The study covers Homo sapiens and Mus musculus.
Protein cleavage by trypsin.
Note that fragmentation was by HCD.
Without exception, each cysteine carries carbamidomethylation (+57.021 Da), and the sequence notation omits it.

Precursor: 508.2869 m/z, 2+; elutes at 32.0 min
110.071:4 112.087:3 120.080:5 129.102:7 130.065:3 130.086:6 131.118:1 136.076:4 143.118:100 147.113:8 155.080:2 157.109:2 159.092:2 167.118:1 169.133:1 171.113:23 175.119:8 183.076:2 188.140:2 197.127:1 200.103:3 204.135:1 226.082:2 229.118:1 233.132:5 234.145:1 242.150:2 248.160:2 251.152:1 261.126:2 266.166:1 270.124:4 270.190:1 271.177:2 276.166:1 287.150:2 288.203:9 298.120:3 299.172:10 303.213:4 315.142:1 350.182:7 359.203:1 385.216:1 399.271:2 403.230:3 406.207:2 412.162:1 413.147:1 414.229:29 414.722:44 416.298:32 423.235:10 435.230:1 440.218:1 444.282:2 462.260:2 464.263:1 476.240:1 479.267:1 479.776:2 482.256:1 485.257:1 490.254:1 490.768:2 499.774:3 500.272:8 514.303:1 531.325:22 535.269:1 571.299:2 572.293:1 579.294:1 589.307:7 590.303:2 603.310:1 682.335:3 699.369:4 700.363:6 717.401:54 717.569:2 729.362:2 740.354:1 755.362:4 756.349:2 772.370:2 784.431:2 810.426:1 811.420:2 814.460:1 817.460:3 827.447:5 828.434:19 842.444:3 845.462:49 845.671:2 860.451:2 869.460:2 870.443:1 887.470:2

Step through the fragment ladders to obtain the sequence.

The precursor ion (m/z 508.2869, charge 2+) has a neutral mass of 1014.559 Da.

y ladder from the C-terminus, baseline water + proton = 19.018:
y1 147.113: +128.095 = K
y2 303.213: +156.100 = R
y3 416.298: +113.085 = L/I
y4 531.325: +115.027 = D
y5 717.401: +186.076 = W
y6 845.462: +128.061 = Q
Whole peptide (MH+) minus the last y ion: 170.10 = possibly A + V, or G + L/I

Start at 1.007 (a proton) and follow the b series from the N-terminus:
b2 171.113: +170.106 = possibly A + V, or G + L/I
b3 299.172: +128.059 = Q
b4 485.257: +186.085 = W
b? 869.460: +384.203 = a stretch that the mass alone does not identify
From the last b ion to the whole peptide (MH+ - H2O): 128.10 = K

Result: [170.106]QWDLRK, incomplete where a mass is shown. Leu and Ile weigh the same, so both are written L.

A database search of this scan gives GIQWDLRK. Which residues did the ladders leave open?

GI accounts for the 170.106 gap (calc. 170.106).
Calculated mass 1014.561 Da; observed 1014.559 Da.

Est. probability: 99%
Peaks accounted for: 112.087 = imm(R-17), 129.102 = y1-18, 130.086 = y1-17, 143.118 = a2, 147.113 = y1, 159.092 = imm(W), 171.113 = b2, 229.118 = internal DL, 242.150 = internal IQ, 266.166 = y4^2, 270.190 = internal LR, 271.177 = a3, 299.172 = b3, 303.213 = y2, 359.203 = y5^2, 385.216 = internal DLR, 399.271 = y3-17, 414.229 = y6-18^2, 414.722 = y6-17^2, 416.298 = y3, 423.235 = y6^2, 435.230 = b7^2, 479.776 = y7^2, 485.257 = b4, 499.774 = precursor-17^2, 514.303 = y4-17, 531.325 = y4, 571.299 = internal WDLR, 717.401 = y5, 827.447 = y6-18, 828.434 = y6-17, 845.462 = y6, 869.460 = b7